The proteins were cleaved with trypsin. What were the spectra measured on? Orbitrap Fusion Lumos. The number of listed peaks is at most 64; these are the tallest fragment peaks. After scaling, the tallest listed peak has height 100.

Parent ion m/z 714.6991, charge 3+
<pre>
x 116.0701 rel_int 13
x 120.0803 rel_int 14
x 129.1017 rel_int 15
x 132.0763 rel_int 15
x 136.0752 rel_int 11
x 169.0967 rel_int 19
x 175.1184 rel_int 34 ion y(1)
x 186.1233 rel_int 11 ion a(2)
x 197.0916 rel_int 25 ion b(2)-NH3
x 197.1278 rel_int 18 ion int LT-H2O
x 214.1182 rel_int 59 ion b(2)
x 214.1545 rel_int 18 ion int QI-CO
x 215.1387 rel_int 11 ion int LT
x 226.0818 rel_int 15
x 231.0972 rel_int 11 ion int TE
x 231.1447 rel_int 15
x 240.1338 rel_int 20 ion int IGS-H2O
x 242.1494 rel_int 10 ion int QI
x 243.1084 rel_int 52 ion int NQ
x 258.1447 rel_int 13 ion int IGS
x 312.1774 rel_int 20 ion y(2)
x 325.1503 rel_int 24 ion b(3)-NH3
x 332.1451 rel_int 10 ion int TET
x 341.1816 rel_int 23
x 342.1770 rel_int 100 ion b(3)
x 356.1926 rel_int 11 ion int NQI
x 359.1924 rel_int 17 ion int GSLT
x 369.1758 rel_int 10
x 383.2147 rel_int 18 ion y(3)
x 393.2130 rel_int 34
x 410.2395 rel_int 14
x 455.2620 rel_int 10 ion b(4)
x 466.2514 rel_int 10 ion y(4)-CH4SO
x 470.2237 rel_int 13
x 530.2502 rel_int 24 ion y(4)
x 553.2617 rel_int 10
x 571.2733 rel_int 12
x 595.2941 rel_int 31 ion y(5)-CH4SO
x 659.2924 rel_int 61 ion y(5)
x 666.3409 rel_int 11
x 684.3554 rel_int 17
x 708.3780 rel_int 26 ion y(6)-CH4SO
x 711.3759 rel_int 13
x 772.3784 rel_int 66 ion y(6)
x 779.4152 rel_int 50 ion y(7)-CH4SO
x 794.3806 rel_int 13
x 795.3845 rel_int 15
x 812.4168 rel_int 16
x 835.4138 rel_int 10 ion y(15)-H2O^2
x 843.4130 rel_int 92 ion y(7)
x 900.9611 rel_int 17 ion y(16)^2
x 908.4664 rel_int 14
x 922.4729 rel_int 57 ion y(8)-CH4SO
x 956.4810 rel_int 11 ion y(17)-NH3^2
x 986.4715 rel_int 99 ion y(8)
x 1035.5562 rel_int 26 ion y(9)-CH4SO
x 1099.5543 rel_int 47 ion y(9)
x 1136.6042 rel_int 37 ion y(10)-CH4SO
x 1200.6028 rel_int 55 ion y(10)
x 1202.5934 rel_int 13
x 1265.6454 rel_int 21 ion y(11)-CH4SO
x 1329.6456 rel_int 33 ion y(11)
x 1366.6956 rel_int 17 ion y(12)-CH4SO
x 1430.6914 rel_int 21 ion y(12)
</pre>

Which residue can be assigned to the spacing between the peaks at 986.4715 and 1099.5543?
It works out to 113.0828, which fits leucine or isoleucine (L/I) (residue mass 113.0841).

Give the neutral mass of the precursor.
(m/z − 1.00728) × 3 = 2141.075 Da.

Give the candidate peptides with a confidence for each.
VNQIGSLTETLE[+14.0157]AIEM[+15.9949]AHR
Reliability: probable, 90%

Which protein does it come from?
Enolase (eno, A0A2A6EF08), residues 350 to 368.